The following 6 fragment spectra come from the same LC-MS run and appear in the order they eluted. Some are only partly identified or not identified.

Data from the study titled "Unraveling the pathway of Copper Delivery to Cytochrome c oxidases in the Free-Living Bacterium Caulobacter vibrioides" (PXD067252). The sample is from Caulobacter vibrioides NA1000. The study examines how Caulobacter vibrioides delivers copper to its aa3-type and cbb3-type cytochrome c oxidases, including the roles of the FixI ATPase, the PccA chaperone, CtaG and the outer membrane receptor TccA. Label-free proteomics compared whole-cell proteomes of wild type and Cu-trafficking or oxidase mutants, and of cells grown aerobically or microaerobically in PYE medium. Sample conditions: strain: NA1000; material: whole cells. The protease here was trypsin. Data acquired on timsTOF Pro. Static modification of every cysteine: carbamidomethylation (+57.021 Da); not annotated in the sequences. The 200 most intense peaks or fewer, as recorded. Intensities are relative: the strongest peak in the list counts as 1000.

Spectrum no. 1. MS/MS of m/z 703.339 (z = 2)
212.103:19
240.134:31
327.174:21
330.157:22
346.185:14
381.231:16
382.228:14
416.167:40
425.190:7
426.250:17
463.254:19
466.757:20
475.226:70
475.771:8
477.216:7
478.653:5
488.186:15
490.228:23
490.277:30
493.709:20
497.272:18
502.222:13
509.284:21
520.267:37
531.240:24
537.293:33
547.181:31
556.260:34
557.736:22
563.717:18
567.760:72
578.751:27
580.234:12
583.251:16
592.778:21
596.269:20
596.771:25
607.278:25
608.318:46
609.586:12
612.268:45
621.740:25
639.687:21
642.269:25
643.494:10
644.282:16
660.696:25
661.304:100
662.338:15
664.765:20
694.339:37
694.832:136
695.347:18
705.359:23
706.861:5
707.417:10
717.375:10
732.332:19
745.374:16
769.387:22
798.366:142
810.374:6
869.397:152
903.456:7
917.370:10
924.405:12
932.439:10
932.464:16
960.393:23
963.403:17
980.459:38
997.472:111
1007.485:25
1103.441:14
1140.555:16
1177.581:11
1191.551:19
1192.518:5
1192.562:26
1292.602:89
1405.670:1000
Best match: ITGHQAHWGQDR
Estimated confidence: 0.99
Elemental formula: C60H88N22O18 | Cleavages seen: 8 of 11 | Precursor neutral mass: 1404.663 Da | Order not fixed by the main ion series: G9-R12
Fragment assignments:
ion	m/z
y4	475.23
y8-H2O²⁺	490.23
y9²⁺	567.76
y10²⁺	596.27
y10²⁺ M+1	596.77
b11-H2O²⁺	607.28
b6	608.32
y5-NH3	644.28
y5	661.30
parent-H2O²⁺	694.34
parent-NH3²⁺	694.83
a7	717.38
b7	745.37
y6	798.37
y7	869.40
y8	997.47
y10	1191.55
y10 M+1	1192.56
y11	1292.60
parent	1405.67

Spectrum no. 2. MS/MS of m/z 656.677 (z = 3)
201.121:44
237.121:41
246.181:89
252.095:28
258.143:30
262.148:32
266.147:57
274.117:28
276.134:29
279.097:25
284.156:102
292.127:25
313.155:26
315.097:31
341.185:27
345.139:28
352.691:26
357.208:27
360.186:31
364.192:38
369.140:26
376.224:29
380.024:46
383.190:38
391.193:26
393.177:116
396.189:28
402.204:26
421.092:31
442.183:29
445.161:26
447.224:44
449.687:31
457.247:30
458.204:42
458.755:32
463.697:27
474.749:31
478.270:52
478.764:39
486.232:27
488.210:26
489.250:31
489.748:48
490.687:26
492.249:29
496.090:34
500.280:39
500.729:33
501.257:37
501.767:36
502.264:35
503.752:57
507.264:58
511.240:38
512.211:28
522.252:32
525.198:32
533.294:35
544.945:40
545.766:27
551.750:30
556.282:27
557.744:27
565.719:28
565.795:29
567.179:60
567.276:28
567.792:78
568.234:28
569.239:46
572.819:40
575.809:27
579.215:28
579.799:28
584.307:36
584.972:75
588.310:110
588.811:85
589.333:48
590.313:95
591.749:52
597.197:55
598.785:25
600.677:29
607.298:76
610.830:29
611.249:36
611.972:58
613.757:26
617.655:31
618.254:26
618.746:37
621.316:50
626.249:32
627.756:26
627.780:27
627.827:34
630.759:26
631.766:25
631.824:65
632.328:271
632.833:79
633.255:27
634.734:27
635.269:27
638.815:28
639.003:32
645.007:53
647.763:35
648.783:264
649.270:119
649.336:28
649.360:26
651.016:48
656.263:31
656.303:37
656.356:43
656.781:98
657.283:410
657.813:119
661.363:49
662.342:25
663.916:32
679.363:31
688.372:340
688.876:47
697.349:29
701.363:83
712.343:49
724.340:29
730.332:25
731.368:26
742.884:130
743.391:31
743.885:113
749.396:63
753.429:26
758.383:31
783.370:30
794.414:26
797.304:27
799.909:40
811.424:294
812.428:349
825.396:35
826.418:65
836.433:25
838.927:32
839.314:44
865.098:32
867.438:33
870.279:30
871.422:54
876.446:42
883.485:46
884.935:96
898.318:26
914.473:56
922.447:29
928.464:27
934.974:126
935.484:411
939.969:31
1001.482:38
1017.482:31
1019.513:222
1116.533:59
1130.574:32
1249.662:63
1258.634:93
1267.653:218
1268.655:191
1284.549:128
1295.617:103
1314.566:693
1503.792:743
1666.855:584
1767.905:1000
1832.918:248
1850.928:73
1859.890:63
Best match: VTTYQISRPFNAGSAEVK
Estimated confidence: 0.99
Elemental formula: C87H138N24O28 | Cleavages seen: 13 of 17 | Precursor neutral mass: 1967.009 Da | Order not fixed by the main ion series: F10-N11, S14-E16, V17-K18
Fragment assignments:
ion	m/z
b2	201.12
y2	246.18
y5-H2O²⁺	258.14
b3-H2O	284.16
internal GSAE	345.14
y3-H2O	357.21
internal TYQ	393.18
b4-H2O	447.22
y10-H2O²⁺	501.26
y5	533.29
y11-NH3²⁺	579.80
y11²⁺	588.31
y11²⁺ M+1	588.81
y6	590.31
y12²⁺	631.82
y7	661.36
y13-H2O²⁺	679.36
y13²⁺	688.37
y13²⁺ M+1	688.88
y9	922.45
y17²⁺	934.97
y10	1019.51
y14	1503.79
y15	1666.86
y16	1767.91
y17-H2O	1850.93

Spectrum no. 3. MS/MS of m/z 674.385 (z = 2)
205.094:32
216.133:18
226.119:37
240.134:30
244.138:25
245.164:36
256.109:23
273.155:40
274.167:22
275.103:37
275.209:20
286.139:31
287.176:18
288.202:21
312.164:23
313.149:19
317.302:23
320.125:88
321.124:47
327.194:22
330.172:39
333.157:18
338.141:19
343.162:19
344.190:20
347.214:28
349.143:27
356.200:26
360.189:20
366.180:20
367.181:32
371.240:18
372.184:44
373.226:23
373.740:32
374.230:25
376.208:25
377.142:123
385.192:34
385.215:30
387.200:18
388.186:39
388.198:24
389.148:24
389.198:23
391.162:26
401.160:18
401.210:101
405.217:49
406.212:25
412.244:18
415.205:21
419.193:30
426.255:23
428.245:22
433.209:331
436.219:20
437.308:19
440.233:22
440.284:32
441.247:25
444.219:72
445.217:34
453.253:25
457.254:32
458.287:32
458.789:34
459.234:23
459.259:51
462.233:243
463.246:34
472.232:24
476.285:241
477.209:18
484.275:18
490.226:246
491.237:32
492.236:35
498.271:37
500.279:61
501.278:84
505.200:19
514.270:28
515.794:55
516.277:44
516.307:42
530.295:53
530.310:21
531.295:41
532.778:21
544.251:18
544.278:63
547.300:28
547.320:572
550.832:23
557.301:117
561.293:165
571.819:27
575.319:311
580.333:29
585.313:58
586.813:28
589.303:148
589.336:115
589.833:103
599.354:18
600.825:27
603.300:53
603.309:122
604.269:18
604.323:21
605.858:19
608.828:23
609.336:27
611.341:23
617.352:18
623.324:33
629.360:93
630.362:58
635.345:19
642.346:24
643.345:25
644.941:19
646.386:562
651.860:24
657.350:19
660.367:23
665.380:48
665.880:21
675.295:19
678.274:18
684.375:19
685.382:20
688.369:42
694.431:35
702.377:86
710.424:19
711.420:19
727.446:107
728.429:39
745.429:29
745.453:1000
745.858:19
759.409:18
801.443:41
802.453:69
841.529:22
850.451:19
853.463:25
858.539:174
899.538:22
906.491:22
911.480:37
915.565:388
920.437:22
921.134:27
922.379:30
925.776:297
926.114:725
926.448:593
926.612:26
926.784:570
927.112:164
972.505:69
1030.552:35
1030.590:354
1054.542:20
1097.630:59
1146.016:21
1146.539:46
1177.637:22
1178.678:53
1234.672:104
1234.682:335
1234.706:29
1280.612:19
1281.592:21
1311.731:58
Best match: IGFDGIVVASNKK
Estimated confidence: 0.99
Elemental formula: C61H102N16O18 | Cleavages seen: 10 of 12 | Precursor neutral mass: 1346.755 Da | Order not fixed by the main ion series: S10-N11
Fragment assignments:
ion	m/z
y2	275.21
internal DGI	286.14
internal GFD	320.13
y3-H2O	371.24
y7²⁺	373.23
b4-H2O	415.21
b4	433.21
y9²⁺	458.29
y9²⁺ M+1	458.79
y4-NH3	459.26
a5	462.23
y4	476.29
b5	490.23
y10²⁺	515.79
y5-NH3	530.30
y5	547.32
a6	575.32
y11-H2O²⁺	580.33
b6-H2O	585.31
y11²⁺	589.34
y11²⁺ M+1	589.83
b6	603.31
y12-H2O²⁺	608.83
y12-NH3²⁺	609.34
y6-NH3	629.36
y6-NH3 M+1	630.36
y6	646.39
parent-H2O²⁺	665.38
parent-H2O²⁺ M+1	665.88
b7-H2O	684.38
b7	702.38
y7-H2O	727.45
y7-NH3	728.43
y7	745.45
b8	801.44
y8-NH3	841.53
y8	858.54
y9	915.57
y10	1030.59
y11	1177.64
y12	1234.68

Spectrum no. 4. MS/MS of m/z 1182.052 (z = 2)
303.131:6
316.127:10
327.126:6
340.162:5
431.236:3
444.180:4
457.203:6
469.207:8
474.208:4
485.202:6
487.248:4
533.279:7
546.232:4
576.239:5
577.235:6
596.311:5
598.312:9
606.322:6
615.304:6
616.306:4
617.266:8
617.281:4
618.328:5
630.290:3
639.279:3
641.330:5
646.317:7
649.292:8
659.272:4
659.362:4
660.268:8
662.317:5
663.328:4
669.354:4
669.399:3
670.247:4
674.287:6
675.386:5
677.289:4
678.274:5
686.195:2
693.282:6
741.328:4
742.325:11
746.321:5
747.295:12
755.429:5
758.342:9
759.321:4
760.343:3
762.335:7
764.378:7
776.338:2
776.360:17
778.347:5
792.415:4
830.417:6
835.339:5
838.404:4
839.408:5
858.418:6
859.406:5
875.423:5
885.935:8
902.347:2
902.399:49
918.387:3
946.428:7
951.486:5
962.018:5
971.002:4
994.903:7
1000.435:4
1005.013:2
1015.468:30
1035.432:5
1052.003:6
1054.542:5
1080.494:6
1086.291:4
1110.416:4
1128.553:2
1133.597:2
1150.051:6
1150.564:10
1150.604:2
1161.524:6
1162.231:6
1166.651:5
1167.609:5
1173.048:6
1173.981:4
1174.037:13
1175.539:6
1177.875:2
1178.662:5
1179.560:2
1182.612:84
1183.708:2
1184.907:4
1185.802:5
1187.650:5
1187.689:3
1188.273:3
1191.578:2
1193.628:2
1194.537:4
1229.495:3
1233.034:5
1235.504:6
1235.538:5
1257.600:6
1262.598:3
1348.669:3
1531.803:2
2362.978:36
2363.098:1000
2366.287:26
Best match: NFAQDTVVCAEILGVEADM[Oxidation]HK
Estimated confidence: 0.60
Precursor neutral mass: 2362.089 Da
Fragment assignments:
ion	m/z
b3-NH3	316.13
b4-NH3	444.18
y4	546.23
b5	576.24
y5	617.27
a6	649.29
b6-H2O	659.27
b6-NH3	660.27
b6	677.29
y6	746.32
b7-H2O	758.34
b7-NH3	759.32
b7	776.36
y8-CH4SO	838.40
b8	875.42
y16-NH3²⁺	885.94
y8	902.40
y9-CH4SO	951.49
y9	1015.47
y10	1128.55
parent-CH4SO²⁺	1150.05
parent-H2O²⁺	1173.05
b11	1235.54
y11	1257.60
parent	2363.10

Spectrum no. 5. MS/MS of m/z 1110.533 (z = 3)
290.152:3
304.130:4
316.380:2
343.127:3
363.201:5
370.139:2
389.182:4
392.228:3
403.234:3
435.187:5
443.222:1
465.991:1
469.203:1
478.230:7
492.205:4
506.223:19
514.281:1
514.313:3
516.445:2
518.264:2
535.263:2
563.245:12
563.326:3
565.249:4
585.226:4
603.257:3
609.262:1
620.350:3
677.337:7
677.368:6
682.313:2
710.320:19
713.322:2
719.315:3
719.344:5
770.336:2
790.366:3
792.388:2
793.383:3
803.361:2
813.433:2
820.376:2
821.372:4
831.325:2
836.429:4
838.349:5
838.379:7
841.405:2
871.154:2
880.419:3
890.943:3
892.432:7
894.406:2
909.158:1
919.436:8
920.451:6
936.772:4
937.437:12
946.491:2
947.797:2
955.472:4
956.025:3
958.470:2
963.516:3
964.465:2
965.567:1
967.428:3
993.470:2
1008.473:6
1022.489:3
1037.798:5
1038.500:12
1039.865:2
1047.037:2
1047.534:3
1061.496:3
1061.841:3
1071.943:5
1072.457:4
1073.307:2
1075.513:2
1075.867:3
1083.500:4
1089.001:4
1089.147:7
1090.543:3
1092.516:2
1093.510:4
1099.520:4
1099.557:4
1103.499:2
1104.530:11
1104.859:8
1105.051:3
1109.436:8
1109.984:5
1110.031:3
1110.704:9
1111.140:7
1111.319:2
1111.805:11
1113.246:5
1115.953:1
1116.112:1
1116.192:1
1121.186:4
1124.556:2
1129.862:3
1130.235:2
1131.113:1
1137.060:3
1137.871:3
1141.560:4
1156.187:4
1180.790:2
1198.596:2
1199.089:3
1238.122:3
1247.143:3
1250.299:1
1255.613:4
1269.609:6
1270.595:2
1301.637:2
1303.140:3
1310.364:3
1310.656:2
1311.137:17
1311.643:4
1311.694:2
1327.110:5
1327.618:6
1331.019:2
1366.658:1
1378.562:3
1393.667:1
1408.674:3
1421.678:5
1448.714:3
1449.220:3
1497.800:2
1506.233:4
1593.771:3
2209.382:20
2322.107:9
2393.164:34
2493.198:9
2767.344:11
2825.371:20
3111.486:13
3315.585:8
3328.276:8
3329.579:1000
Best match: FATDAGFQVANDALQLHGGYGYLQDYPLER
Estimated confidence: 0.60
Precursor neutral mass: 3328.577 Da
Fragment assignments:
ion	m/z
b4	435.19
a5	478.23
b5	506.22
b6	563.25
y5	677.37
a7	682.31
b7	710.32
y6	792.39
b8-H2O	820.38
b8	838.38
y15²⁺	890.94
b9-H2O	919.44
y7	920.45
b9	937.44
b10	1008.47
y18-NH3²⁺	1038.50
y18²⁺	1047.04
y18²⁺ M+1	1047.53
y19²⁺	1104.53
y22-NH3²⁺	1238.12
b24²⁺	1269.61
y23-H2O²⁺	1301.64
y23²⁺	1310.66
b25²⁺	1327.11
b25²⁺ M+1	1327.62
a14	1393.67
b26²⁺	1408.67
b14	1421.68
y20	2322.11
y21	2393.16
y24	2767.34
y28	3111.49
parent	3329.58

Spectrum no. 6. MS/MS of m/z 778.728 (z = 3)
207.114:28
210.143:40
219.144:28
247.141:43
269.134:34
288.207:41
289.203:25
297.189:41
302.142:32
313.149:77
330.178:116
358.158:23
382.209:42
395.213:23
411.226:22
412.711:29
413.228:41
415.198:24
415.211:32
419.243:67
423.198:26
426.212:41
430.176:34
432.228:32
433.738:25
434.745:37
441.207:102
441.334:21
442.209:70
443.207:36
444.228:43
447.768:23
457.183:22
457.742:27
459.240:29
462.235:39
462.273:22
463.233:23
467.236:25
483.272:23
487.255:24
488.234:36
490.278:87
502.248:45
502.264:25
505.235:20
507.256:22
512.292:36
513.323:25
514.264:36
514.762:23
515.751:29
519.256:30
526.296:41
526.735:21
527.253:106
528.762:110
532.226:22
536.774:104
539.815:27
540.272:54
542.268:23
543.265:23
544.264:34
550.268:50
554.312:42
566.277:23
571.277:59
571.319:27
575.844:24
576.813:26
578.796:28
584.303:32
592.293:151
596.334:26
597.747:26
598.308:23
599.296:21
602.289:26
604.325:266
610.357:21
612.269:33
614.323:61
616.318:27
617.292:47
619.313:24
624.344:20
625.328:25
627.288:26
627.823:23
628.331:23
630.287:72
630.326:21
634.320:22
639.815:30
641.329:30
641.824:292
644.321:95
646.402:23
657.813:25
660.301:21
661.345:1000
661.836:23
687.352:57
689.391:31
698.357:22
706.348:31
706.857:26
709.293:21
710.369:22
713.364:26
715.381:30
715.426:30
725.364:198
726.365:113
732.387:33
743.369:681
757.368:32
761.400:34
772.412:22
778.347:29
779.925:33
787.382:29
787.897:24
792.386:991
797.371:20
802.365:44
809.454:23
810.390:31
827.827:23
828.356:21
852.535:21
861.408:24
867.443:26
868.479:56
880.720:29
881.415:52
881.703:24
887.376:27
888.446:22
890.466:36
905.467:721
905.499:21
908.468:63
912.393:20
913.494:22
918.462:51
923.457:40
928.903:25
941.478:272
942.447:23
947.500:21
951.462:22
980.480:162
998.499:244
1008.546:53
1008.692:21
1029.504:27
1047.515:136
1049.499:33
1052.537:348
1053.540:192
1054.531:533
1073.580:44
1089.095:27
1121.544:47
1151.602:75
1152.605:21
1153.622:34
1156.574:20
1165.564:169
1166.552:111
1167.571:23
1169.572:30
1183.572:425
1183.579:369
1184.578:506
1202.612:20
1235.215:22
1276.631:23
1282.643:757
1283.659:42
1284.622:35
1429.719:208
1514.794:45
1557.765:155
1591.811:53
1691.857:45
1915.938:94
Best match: LPGGGPYTPTGGQVFIMGNAMLR
Estimated confidence: 0.95
Elemental formula: C104H164N28O29S2 | Cleavages seen: 13 of 22 | Precursor neutral mass: 2333.162 Da | Order not fixed by the main ion series: L1-G5, P6-T8, P9-T10, G12-Q13, L22-R23
Fragment assignments:
ion	m/z
y2	288.21
internal PTGG	313.15
b5	382.21
y3	419.24
internal GQVF	432.23
internal PTGGQ	441.21
y4	490.28
y5	604.33
internal PYTPTG	617.29
y6-NH3	644.32
y6	661.35
a8	715.38
b8-H2O	725.36
b8-H2O M+1	726.37
b8	743.37
y15-NH3²⁺	787.90
y7	792.39
y8-NH3	888.45
y8	905.47
b10-H2O	923.46
b10	941.48
b11-H2O	980.48
b11	998.50
y9	1052.54
y9 M+1	1053.54
y10	1151.60
y10 M+1	1152.61
b13-H2O	1165.56
b13-NH3	1166.55
b13	1183.57
b13 M+1	1184.58
b14	1282.64
b15	1429.72
y15	1591.81
b20	1915.94